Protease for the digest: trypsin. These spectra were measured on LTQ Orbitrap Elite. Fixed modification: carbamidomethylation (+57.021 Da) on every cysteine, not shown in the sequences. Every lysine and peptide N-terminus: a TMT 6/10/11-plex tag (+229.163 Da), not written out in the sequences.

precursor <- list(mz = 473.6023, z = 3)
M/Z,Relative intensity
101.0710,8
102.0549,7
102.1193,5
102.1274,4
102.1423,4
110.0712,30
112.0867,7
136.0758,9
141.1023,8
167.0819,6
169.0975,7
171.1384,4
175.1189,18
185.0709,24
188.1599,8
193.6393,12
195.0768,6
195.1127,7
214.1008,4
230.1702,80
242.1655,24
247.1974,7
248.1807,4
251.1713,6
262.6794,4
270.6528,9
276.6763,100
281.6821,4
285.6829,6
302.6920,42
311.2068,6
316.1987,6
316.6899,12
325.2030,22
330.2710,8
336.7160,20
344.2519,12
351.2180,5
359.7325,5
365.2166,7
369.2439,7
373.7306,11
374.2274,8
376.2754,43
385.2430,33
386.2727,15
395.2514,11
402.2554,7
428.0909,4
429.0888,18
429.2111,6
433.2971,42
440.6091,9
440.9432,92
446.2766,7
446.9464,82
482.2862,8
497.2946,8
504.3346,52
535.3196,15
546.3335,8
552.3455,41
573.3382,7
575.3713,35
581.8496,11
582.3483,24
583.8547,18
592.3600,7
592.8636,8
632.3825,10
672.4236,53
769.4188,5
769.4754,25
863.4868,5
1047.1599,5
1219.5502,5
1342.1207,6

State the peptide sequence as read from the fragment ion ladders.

A precursor at m/z 473.6023 with charge 3+ means a neutral mass of 1417.785 Da.

Reading from the C-terminal end, the y series starts at water plus a proton (19.018):
y1 376.2754: +357.2576 = K(+229.16)
y2 433.2971: +57.0217 = G
y3 504.3346: +71.0375 = A
y4 575.3713: +71.0367 = A
y5 672.4236: +97.0523 = P
y6 769.4754: +97.0518 = P
Intact peptide (MH+) less the final y ion: 649.32 = unidentified residues

Putting the steps together: [gap 649.32]PPAAGK. This is not a full sequence.

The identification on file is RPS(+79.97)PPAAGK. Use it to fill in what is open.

The gap of 649.32 is (+229.16)-RPS(+79.97), calculated 649.315.
The whole peptide comes to 1417.785 Da, against 1417.785 measured.

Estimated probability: 0.99
Fragment matches:
| m/z | ion |
|---|---|
| 276.6763 | b_3-H3PO4^2 |
| 440.9432 | prec-H3PO4^3 |
| 230.1702 | cleaved tag |
| 672.4236 | y_5 |
| 504.3346 | y_3 |
| 376.2754 | y_1 |
| 433.2971 | y_2 |
| 552.3455 | b_3-H3PO4 |
| 575.3713 | y_4 |
| 385.2430 | y_6^2 |
| 769.4754 | y_6 |
| 242.1655 | b_2^2 |
| 325.2030 | b_4-H3PO4^2 |
| 336.7160 | y_5^2 |
| 386.2727 | b_1 |
| 193.6393 | b_1^2 |
| 373.7306 | b_5-H3PO4^2 |
| 141.1023 | int. PA-CO |
| 195.1127 | int. PP |
| 169.0975 | int. PA |
| 112.0867 | immonium R-NH3 |